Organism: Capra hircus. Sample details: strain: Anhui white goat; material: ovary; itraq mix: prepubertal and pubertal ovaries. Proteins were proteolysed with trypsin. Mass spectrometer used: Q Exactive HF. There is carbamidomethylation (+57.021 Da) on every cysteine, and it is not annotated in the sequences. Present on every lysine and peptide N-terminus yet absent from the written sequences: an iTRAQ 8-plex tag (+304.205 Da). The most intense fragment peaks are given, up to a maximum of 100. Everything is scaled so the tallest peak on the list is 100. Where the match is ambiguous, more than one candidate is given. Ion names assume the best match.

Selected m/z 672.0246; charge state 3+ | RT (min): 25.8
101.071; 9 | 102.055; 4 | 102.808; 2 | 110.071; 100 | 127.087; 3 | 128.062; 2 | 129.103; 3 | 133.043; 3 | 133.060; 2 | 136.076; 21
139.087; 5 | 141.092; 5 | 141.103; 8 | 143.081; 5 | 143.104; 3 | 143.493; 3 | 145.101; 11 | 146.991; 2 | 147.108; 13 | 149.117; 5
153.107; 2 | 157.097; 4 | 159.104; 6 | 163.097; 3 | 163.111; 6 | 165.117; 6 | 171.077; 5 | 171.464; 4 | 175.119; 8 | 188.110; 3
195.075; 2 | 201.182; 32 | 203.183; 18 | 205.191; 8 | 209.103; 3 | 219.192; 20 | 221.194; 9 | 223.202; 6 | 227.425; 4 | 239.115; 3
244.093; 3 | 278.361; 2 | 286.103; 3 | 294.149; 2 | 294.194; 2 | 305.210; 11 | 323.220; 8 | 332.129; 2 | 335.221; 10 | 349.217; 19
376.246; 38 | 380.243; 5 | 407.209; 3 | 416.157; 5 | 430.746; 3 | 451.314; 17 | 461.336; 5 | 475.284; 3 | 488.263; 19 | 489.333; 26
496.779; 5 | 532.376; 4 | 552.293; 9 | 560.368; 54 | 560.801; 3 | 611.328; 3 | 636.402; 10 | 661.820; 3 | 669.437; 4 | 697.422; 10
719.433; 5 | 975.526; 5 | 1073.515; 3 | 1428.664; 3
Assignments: y1 +K 451.314 | y3 +GQ 636.402 | b1 +A 376.246 | b2 +I 489.333 | b3 +A 560.368 | b4 +H 697.422 | b4++ 349.217 | b5++ +Y 430.746 | b6 +D 975.526 | b6++ 488.263 | b7++ +Q 552.293 | y4-CH4SO 719.433 | a2 461.336 | a3 532.376 | internal-AH 209.103 | internal-DQ 244.093 | internal-HYD 416.157 | Imm-Q 101.071 | Imm-H 110.071 | Imm-Y 136.076 | tag ion 305.210
Peptide call: AIAHYDQQM[Oxidation]GQK [99%]
Formula: C73[13C]14H140N24[15N]2O26S
Monoisotopic mass: 2013.0563 Da
Cleavages seen: 9 of 11
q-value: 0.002
Order not fixed by the main ion series: Q8-M9, G10-Q11